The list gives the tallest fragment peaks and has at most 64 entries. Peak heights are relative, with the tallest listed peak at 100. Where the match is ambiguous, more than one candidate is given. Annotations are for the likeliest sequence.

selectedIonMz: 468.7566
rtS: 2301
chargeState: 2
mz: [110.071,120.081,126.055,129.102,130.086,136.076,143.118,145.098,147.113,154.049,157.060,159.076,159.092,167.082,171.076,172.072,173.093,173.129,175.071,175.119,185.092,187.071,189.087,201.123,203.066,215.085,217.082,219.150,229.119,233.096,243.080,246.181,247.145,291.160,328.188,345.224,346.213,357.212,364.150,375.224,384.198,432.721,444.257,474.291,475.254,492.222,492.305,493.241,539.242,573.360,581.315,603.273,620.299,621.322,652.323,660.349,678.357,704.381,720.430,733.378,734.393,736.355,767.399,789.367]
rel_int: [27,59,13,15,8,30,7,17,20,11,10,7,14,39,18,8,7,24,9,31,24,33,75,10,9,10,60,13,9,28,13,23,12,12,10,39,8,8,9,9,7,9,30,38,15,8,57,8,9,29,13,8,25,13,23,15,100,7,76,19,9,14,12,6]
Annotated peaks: imm(F) at 120.081 | y1-H2O at 129.102 | y1-NH3 at 130.086 | y1 at 147.113 | a2 at 189.087 | b2 at 217.082 | y2 at 246.181 | int. VVE at 328.188 | int. FVV at 346.213 | y3-H2O at 357.212 | b3 at 364.150 | y3 at 375.224 | y4 at 474.291 | int. EFVV at 475.254 | y5 at 573.360 | y6 at 720.430
Candidate: SEFVVEVK (confidence 99%)
Monoisotopic mass: 935.4964 Da
Bond coverage: 6 of 7
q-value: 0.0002
Organism: Mus musculus

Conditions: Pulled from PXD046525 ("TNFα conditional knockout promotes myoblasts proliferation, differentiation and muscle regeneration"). Material from Mus musculus was analysed. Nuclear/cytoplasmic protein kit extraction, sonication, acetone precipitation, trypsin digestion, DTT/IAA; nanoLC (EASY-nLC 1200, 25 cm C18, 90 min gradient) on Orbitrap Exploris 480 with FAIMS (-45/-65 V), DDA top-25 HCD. The sample: material: primary myoblasts; genotype: floxed control (Tnf flox); time: 2 days differentiation; extract: cytoplasmic protein fraction. Proteolysis was carried out with trypsin. How were the spectra acquired? On Orbitrap Exploris 480, using HCD.